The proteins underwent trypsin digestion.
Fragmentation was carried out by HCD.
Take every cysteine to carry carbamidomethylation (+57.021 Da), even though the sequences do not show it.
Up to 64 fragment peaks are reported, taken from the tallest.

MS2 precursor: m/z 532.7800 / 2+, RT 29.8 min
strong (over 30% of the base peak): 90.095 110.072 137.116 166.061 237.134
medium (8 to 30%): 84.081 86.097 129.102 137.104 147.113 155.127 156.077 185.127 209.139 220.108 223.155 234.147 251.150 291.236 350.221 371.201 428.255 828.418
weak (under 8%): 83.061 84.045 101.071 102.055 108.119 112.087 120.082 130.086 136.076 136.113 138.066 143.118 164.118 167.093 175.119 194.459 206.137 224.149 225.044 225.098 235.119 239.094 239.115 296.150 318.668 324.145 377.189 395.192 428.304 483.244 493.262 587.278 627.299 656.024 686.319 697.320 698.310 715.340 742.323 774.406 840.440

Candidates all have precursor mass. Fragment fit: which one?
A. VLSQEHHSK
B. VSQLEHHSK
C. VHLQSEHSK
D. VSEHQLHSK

C, namely VHLQSEHSK. The b and y ion matches total 5 for A, 5 for B, 9 for C and 4 for D.

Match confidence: 99%
Peak annotations:
  84.045 imm(E-H2O)
  84.081 imm(K-NH3)
  86.097 imm(L/I)
  101.071 imm(Q)
  102.055 imm(E)
  110.072 imm(H)
  129.102 y1-H2O
  130.086 y1-NH3
  147.113 y1
  209.139 a2
  234.147 y2
  237.134 b2
  350.221 b3
  371.201 y3
  483.244 y8^2+
  587.278 y5
  697.320 y6-H2O
  698.310 y6-NH3
  715.340 y6
  828.418 y7